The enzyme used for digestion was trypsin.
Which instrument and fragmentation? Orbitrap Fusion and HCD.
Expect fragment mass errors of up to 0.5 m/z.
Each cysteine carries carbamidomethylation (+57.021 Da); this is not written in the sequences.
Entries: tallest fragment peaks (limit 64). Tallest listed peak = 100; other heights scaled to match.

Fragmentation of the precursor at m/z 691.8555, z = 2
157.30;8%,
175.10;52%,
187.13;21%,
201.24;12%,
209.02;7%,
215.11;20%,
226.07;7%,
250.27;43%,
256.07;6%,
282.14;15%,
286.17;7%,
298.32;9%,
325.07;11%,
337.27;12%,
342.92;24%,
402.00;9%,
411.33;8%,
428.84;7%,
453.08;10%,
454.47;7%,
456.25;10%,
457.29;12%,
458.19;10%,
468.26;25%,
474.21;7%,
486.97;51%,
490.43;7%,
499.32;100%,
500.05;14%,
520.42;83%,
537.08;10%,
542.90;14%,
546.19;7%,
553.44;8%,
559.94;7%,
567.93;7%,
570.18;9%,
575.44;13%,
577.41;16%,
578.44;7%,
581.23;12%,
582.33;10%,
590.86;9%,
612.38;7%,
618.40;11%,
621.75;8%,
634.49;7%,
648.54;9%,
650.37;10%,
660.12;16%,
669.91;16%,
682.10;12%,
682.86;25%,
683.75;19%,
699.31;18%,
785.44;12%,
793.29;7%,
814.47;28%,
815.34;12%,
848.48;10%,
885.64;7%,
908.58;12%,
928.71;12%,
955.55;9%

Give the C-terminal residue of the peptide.
Arginine, symbol R.

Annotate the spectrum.
175.10 is y1; 499.32 is y4; 486.97 is y9 2+; 282.14 is b3; 411.33 is b4; 468.26 is b5; 581.23 is b6; 785.44 is y7-NH3; 955.55 is y9-NH3; 553.44 is a6; 402.00 is y7 2+ or y3; 682.86 is precursor-H2O 2+

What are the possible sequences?
(-17.03)-QAVEGLTSDPARR, almost certain, 99%

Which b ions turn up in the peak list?
b3, b4, b5 and b6.

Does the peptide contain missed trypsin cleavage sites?
missed=1; after R12.

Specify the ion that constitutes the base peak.
The peak at m/z 499.32 is assigned to y4, which represents the last 4 residues (PARR), charge 1+.